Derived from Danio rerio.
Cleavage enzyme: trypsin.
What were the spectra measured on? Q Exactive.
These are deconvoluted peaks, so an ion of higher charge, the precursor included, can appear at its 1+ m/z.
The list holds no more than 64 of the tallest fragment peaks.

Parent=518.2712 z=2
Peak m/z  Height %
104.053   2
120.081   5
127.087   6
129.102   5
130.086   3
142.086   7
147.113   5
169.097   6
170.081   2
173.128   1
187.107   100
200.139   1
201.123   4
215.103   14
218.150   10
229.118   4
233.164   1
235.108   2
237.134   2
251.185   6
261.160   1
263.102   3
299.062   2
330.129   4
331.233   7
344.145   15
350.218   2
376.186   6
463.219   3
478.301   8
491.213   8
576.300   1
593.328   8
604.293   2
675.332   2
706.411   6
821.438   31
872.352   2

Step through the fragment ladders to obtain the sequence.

The neutral mass of the precursor (m/z 518.2712, 2+) is 1034.528 Da.

y ions, from the C-terminus, starting at water plus a proton (19.018):
y1 147.113: +128.095 = K
y2 218.150: +71.037 = A
y3 331.233: +113.083 = L/I
y4 478.301: +147.068 = F
y5 593.328: +115.027 = D
y6 706.411: +113.083 = L/I
y7 821.438: +115.027 = D
The last y ion falls 214.10 short of MH+, which corresponds to possibly D + V (order not shown)

b ions: N-terminus first, starting mass one proton (1.007):
b2 215.103: +214.096 = possibly D + V (order not shown)
b3 330.129: +115.026 = D

Putting the steps together: <214.096>DLDFLAK. This is not a full sequence. Leu and Ile weigh the same, so both are written L.

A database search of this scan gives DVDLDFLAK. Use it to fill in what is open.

214.096 Da is DV, whose residues add up to 214.095.
Calculated mass 1034.528 Da; observed 1034.528 Da.

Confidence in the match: confident
Fragment matches: 187.107 (a2) | 821.438 (y7) | 344.145 (internal-DLD) | 215.103 (b2) | 218.150 (y2) | 491.213 (internal-DLDF) | 478.301 (y4) | 593.328 (y5) | 331.233 (y3) | 706.411 (y6) | 376.186 (internal-LDF) | 129.102 (y1-H2O) | 120.081 (imm(F)) | 147.113 (y1) | 201.123 (y2-NH3) | 229.118 (internal-DL) | 330.129 (b3) | 263.102 (internal-DF) | 130.086 (y1-NH3) | 235.108 (internal-DF-CO) | 200.139 (y2-H2O) | 261.160 (internal-FL) | 576.300 (y5-NH3) | 233.164 (internal-FL-CO)